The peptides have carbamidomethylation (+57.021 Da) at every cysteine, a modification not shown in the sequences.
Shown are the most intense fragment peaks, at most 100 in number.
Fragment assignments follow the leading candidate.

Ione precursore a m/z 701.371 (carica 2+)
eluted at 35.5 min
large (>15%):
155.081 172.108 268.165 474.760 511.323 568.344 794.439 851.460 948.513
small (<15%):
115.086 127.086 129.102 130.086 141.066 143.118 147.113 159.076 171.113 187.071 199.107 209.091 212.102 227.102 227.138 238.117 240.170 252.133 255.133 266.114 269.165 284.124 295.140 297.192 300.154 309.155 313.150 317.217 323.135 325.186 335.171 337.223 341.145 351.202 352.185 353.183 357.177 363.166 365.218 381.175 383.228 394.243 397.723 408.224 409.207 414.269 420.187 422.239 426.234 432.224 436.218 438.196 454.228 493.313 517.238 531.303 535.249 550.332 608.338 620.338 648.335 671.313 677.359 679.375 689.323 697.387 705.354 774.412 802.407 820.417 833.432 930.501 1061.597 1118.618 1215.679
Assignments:
y1 +K: 147.113
y3 +GL: 317.217
y4 +P: 414.269
y5 +P: 511.323
y6 +G: 568.344
y7 +E: 697.387
y8 +P: 794.439
y8^2+: 397.723
y9 +G: 851.460
y9^2+: 426.234
y10 +P: 948.513
y10^2+: 474.760
y11 +L: 1061.597
y11^2+: 531.303
y12 +G: 1118.618
y13 +P: 1215.679
y13^2+: 608.338
b2 +GE: 187.071
b3 +P: 284.124
b4 +G: 341.145
b5 +L: 454.228
b8 +PGP: 705.354
y1-H2O: 129.102
y1-NH3: 130.086
y7-H2O: 679.375
y10-H2O: 930.501
b3-H2O: 266.114
b4-H2O: 323.135
b5-H2O: 436.218
a2: 159.076
a4: 313.150
a8: 677.359
int(PG-CO): 127.086
int(GL-CO): 143.118
int(PG): 155.081
int(GL): 171.113
int(EP-CO): 199.107
int(EP-H2O): 209.091
int(EP): 227.102
int(PGP): 252.133
int(PGL): 268.165
int(GPPG): 309.155
int(GLPG): 325.186
int(PGLP): 365.218
int(PGPE): 381.175
int(PGLPG): 422.239
int(PGPEG): 438.196
int(PGPEGP): 535.249
Candidates: {"GEPGLPGPEGPPGLK": 0.99}
Modifications: none
Formula: C63H100N16O20
Matched intensity: 80%
Bond coverage: 12 of 14
Order taken from the database: G1-E2, G13-L14

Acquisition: Sample conditions: run type: standard. Fragmented by HCD. Material: synthetic peptides.